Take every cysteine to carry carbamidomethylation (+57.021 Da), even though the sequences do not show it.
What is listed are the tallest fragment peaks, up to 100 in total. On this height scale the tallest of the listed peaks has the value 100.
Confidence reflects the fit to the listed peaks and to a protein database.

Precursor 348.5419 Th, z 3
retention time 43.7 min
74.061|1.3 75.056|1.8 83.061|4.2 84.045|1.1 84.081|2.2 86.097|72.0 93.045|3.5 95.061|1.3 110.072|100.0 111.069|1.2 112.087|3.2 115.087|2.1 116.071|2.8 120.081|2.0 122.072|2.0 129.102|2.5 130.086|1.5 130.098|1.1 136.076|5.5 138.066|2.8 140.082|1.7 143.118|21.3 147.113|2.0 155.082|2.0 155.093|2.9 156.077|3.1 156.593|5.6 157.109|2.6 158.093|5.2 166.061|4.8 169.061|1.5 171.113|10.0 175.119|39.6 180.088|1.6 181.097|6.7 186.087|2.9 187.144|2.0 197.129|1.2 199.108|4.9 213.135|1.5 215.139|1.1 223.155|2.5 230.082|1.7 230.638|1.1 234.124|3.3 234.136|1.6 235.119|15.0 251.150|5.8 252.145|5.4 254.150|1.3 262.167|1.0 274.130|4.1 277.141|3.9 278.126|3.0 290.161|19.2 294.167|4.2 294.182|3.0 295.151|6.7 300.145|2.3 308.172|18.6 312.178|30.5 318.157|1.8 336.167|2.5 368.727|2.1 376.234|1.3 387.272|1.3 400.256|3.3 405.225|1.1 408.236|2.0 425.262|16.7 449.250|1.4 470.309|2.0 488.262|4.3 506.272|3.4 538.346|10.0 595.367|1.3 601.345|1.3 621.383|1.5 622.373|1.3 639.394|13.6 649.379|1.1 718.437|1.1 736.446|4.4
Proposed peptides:
1. GLHPTLIHR | very high, 99%
Chemical formula: C47H78N16O11; Calculated monoisotopic mass: 1042.6036 Da; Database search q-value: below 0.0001; Protein match: Coenzyme A disulfide reductase (cdr, Q99VC0); Location: 171-179; Taxon: Staphylococcus aureus; Order not fixed by the main ion series: G1-L2
Peak identities: 74.06 -> imm. T; 86.10 -> imm. L/I; 110.07 -> imm. H; 112.09 -> imm. R-NH3; 143.12 -> a2; 156.59 -> y2 2+; 157.11 -> y1-H2O; 158.09 -> y1-NH3; 171.11 -> b2; 175.12 -> y1; 181.10 -> int. PT-H2O; 187.14 -> int. TL-CO; 197.13 -> int. TL-H2O; 199.11 -> int. PT; 213.14 -> y3 2+; 215.14 -> int. TL; 223.16 -> int. LH-CO; 235.12 -> int. HP; 251.15 -> int. LH; 290.16 -> b3-H2O; 294.17 -> y2-H2O; 295.15 -> y2-NH3; 308.17 -> b3; 312.18 -> y2; 318.16 -> int. HPT-H2O; 336.17 -> int. HPT; 368.73 -> y6 2+; 405.23 -> b4; 408.24 -> y3-NH3; 425.26 -> y3; 449.25 -> int. LHPT; 488.26 -> b5-H2O; 506.27 -> b5; 538.35 -> y4; 601.35 -> b6-H2O; 621.38 -> y5-H2O; 622.37 -> y5-NH3; 639.39 -> y5; 718.44 -> y6-H2O; 736.45 -> y6

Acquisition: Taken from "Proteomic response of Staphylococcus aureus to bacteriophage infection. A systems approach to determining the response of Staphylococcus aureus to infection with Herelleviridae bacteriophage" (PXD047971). Sample origin: Staphylococcus aureus. The sample: strain: SA191REV (sequence type 239); material: cells; medium: LB. Digested with trypsin. MS instrument: Q Exactive HF.